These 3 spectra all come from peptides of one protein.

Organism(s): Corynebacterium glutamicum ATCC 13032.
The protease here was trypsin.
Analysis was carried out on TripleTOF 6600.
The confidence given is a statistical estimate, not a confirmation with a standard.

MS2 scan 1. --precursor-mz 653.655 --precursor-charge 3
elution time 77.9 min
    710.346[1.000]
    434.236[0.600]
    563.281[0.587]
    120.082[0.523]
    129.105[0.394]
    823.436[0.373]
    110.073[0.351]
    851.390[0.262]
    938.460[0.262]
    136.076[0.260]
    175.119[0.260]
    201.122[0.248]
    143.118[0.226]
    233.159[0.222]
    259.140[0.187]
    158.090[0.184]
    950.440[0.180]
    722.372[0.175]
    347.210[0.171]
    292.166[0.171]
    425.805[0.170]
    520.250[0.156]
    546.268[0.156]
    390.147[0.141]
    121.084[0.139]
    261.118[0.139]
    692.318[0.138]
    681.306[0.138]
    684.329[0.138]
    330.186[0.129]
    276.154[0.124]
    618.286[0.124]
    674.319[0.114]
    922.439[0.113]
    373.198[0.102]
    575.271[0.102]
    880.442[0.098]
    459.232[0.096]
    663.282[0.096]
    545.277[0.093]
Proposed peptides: {"VAYKMEEVADLFESATR": "98%"}
Peak annotations: 175.119 y1 +R, 347.210 y3 +AT, 434.236 y4 +S, 563.281 y5 +E, 710.346 y6 +F, 823.436 y7 +L, 938.460 y8 +D, 851.390 b7, 158.090 y1-NH3, 259.140 y2-NH3, 545.277 y5-H2O, 546.268 y10-NH3^2, 143.118 a2, 292.166 YK internal, 120.082 imm F, 136.076 imm Y, 121.084 imm F 13C

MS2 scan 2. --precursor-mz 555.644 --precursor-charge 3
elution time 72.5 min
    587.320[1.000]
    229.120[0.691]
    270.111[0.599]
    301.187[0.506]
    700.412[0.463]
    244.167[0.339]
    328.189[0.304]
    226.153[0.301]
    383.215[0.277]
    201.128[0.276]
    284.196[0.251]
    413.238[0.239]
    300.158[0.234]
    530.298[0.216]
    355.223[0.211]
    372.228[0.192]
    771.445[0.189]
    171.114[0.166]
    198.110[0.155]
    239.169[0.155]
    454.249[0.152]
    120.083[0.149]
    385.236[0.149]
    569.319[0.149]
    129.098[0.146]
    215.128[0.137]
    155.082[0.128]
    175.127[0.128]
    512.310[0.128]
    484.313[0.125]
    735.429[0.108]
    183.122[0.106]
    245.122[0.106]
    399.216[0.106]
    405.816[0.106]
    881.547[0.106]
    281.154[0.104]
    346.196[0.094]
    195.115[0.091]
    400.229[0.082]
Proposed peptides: {"VEVALPGDLALGGTAGPK": "99%"}
Peak annotations: 244.167 y2 +PK, 301.187 y3 +G, 372.228 y4 +A, 530.298 y6 +GT, 587.320 y7 +G, 700.412 y8 +L, 771.445 y9 +A, 229.120 b2 +VE, 328.189 b3 +V, 512.310 b5 +AL, 569.319 y7-H2O, 201.128 a2, 155.082 PG internal, 171.114 VA internal, 270.111 PGD internal, 300.158 EVA internal

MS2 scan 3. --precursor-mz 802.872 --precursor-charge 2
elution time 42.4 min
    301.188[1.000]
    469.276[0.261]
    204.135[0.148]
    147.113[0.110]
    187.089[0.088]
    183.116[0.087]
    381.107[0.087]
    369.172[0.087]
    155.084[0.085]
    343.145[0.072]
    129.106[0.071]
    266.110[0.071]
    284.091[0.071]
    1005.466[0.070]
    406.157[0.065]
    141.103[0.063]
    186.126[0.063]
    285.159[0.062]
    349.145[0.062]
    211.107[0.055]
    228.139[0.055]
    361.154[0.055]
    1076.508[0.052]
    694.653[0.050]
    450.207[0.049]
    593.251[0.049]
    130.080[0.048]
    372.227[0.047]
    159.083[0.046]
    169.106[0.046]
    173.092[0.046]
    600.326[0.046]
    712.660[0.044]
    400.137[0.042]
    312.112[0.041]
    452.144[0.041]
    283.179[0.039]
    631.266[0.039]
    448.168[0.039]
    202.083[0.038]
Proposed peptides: {"INGEDAGSNFMPAPGK": "99%"}
Peak annotations: 147.113 y1 +K, 204.135 y2 +G, 301.188 y3 +P, 372.227 y4 +A, 469.276 y5 +P, 600.326 y6 +M, 1005.466 y10, 1076.508 y11 +A, 228.139 b2 +IN, 285.159 b3 +G, 186.126 y2-H2O, 283.179 y3-H2O, 211.107 b2-NH3, 202.083 SN internal

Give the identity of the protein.
Biotin-dependent acyl-coenzyme A carboxylase alpha3 subunit (Cgl0700, Q79VI2).

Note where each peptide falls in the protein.
VAYKMEEVADLFESATR (176-192), INGEDAGSNFMPAPGK (344-359), VEVALPGDLALGGTAGPK (488-505).

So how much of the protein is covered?
51 of the 591 residues, or 9%.